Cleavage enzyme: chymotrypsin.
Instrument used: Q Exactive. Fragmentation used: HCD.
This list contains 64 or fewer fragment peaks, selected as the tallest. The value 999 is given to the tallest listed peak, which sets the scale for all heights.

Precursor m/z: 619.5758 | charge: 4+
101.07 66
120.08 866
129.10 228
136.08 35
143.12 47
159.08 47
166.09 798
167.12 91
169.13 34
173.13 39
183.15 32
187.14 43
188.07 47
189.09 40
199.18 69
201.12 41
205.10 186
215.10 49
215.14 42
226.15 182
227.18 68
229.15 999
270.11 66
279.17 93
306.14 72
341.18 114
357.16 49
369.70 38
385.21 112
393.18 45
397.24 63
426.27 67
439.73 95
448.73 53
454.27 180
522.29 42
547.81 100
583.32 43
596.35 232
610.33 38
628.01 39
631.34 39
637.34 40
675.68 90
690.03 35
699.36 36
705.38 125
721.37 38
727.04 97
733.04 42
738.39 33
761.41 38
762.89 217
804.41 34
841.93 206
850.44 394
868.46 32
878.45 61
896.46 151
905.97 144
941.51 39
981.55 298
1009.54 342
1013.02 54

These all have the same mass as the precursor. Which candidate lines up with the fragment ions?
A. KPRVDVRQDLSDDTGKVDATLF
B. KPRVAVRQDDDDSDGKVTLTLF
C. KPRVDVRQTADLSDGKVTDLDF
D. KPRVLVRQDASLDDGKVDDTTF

KPRVDVRQDLSDDTGKVDATLF (A).

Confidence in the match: 99%
Fragment annotation:
imm(Q)	101.07
imm(F)	120.08
int(TG)	159.08
y1	166.09
int(LS-CO)	173.13
int(TL-CO)	187.14
int(LS)	201.12
int(VD)	215.10
int(TL)	215.14
b2	226.15
y2	279.17
b9++	547.81
b5	596.35
b17+++	637.34
b18+++	675.68
b19+++	699.36
b12++	705.38
b20+++	733.04
b13++	762.89
b14-H2O++	804.41
b15++	841.93
b16++	905.97
b18++	1013.02